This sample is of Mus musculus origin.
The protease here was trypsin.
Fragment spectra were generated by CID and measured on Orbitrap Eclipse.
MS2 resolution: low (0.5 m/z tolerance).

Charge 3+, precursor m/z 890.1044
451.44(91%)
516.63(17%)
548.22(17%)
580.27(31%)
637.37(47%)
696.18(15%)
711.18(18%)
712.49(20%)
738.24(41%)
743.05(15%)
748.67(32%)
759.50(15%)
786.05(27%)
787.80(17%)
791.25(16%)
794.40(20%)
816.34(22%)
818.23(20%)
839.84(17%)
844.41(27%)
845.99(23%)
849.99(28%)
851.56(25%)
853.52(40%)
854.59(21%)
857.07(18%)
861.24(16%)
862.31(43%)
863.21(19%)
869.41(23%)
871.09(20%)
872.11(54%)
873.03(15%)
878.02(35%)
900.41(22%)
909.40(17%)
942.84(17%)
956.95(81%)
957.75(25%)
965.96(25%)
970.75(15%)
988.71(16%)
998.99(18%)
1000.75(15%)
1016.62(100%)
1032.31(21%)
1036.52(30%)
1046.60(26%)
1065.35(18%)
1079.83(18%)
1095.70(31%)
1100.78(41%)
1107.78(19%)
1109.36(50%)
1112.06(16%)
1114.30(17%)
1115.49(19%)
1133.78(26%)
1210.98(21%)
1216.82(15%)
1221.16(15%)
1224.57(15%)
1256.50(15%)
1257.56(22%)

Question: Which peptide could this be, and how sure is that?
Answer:
1. (tmtpro)-NEFTLGEECELETMTGEK(tmtpro) (99%)

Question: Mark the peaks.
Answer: {"451.44": "y1", "580.27": "y2", "637.37": "y3", "738.24": "y4", "869.41": "y5", "787.80": "y11 2+", "548.22": "b2", "909.40": "b5", "1095.70": "b7", "1224.57": "b8", "849.99": "b12 2+", "900.41": "b13 2+", "965.96": "b14 2+", "1016.62": "b15 2+", "1109.36": "b17 2+", "956.95": "b14-H2O 2+", "1100.78": "b17-H2O 2+"}

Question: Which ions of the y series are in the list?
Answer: y1, y2, y3, y4, y5 and y11.